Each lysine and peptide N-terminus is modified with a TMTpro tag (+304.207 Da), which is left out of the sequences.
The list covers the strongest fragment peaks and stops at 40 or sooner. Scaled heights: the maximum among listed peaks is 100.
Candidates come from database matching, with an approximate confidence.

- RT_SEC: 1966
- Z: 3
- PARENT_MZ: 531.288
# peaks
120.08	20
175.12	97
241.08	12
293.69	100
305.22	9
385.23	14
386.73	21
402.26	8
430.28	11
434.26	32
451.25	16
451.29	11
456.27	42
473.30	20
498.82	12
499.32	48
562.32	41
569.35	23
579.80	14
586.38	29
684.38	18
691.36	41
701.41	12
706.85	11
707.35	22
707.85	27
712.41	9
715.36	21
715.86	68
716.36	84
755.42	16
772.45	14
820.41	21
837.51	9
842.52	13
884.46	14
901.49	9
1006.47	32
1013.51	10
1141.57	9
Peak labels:
y1 +R: 175.12
y3 +AR: 402.26
y4 +A: 473.30
y5 +I: 586.38
y5(2+): 293.69
y6 +D: 701.41
y7 +A: 772.45
y7(2+): 386.73
y8 +E: 901.49
y8(2+): 451.25
y10(2+) +QE: 579.80
b1 +E: 434.26
b2 +Q: 562.32
b3 +E: 691.36
b4 +E: 820.41
b6 +AD: 1006.47
y3-NH3: 385.23
y4-NH3: 456.27
y5-NH3: 569.35
y6-NH3: 684.38
y7-NH3: 755.42
y8-NH3: 884.46
y9-NH3: 1013.51
y10-NH3: 1141.57
intact tag: 305.22
Peptide candidates: {"EQEEADIAARR": "near certain"}
Calculated monoisotopic mass: 1590.8286 Da | Bond coverage: 9 of 10 | Source protein: Sorbin and SH3 domain-containing protein 1 (Sorbs1, Q62417) | Position in protein: 1006-1016 | Species: Mus musculus | Measured neutral mass: 1590.842 Da | Order taken from the database: A9-R10

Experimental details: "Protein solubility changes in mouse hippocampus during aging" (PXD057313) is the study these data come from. Sample origin: Mus musculus. The sample: run type: fraction series; material: hippocampus; fraction: 8. Proteins were cut into peptides with trypsin. Spectra from Orbitrap Exploris 480, fragmentation method HCD.